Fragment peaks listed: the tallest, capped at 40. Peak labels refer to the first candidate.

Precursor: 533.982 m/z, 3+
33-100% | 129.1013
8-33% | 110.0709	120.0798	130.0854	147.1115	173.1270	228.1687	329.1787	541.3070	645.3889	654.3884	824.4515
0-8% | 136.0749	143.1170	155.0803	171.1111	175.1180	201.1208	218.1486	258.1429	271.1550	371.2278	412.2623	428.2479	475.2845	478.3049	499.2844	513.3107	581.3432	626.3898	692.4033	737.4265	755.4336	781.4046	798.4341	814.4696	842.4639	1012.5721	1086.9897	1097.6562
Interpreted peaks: 147.1115 = y_1+ +K, 218.1486 = y_2+ +A, 475.2845 = y_4+ +KE, 645.3889 = y_6+ +GL, 412.2623 = b_3+ +[Carbamidomethyl]-VVR, 541.3070 = b_4+ +E, 271.1550 = b_4++, 654.3884 = b_5+ +L, 755.4336 = b_6+ +T, 842.4639 = b_7+ +S, 1012.5721 = b_9+ +LG, 130.0854 = y_1-NH3+, 201.1208 = y_2-NH3+, 329.1787 = y_3-H2O+, 371.2278 = y_7-NH3++, 737.4265 = b_6-H2O+, 824.4515 = b_7-H2O+, 129.1013 = a_1+, 228.1687 = a_2+, 513.3107 = a_4+, 626.3898 = a_5+, 814.4696 = a_7+, 143.1170 = internal LG-CO, 171.1111 = internal LG, 258.1429 = internal KE, 428.2479 = internal GLKE
ID: [Carbamidomethyl]-VVRELTSLGLKEAK
Posterior probability: 0.75

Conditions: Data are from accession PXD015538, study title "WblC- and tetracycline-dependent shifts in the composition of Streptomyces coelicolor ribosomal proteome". The sample was prepared from Streptomyces coelicolor A3(2). For digestion, trypsin was used. Spectra were acquired by HCD fragmentation; the instrument was Q Exactive.